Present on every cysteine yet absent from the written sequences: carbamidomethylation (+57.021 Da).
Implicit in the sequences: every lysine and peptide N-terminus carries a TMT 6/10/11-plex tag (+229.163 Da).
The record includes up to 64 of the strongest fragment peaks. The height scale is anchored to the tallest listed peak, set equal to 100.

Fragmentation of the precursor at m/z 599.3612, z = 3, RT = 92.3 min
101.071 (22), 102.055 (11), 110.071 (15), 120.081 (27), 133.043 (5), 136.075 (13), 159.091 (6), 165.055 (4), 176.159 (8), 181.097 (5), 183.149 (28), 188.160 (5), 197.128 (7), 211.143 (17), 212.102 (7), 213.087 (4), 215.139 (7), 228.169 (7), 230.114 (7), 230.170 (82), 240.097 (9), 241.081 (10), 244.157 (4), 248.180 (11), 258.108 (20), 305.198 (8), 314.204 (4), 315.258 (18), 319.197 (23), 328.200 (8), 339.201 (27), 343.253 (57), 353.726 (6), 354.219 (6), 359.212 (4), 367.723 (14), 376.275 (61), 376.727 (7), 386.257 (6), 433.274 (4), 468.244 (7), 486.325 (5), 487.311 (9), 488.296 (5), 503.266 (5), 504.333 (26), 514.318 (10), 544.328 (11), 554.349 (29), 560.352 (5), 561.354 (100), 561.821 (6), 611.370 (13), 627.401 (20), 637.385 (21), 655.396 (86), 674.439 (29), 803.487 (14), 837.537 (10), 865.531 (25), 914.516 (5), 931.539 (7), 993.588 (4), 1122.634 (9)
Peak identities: [(376.275, "y1"), (504.333, "y2"), (561.354, "y3"), (674.439, "y4"), (803.487, "y5"), (931.539, "y6"), (343.253, "b1"), (554.349, "b3"), (655.396, "b4"), (865.531, "b6"), (993.588, "b7"), (1122.634, "b8"), (486.325, "y2-H2O"), (487.311, "y2-NH3"), (244.157, "y2-NH3++"), (544.328, "y3-NH3"), (914.516, "y6-NH3"), (637.385, "b4-H2O"), (315.258, "a1"), (627.401, "a4"), (837.537, "a6"), (183.149, "int PL-CO"), (211.143, "int PL"), (212.102, "int PN"), (230.114, "int QE-CO"), (240.097, "int QE-H2O"), (258.108, "int QE"), (339.201, "int PLQ"), (468.244, "int PLQE"), (101.071, "Q immonium"), (102.055, "E immonium"), (230.170, "whole tag")]
Possible peptides:
1) LPNTPLQELGQK, 99%
Elemental formula: C75[13C]8H140N18[15N]2O23
Calculated mass: 1795.0609 Da
Precursor mass error: +0.5 ppm
Share of listed intensity explained: 75%
Cleavages seen: 9 of 11
Organism: Equus caballus
Precursor neutral mass: 1795.062 Da
Residues whose order the peaks leave open: P2-N3, P5-L6

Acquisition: Organism of origin: Equus caballus. Sample details: material: saliva; mixed conditions: acute abdominal disease and healthy horses with pooled internal standard. The digesting enzyme was trypsin. The instrument was Q Exactive Plus.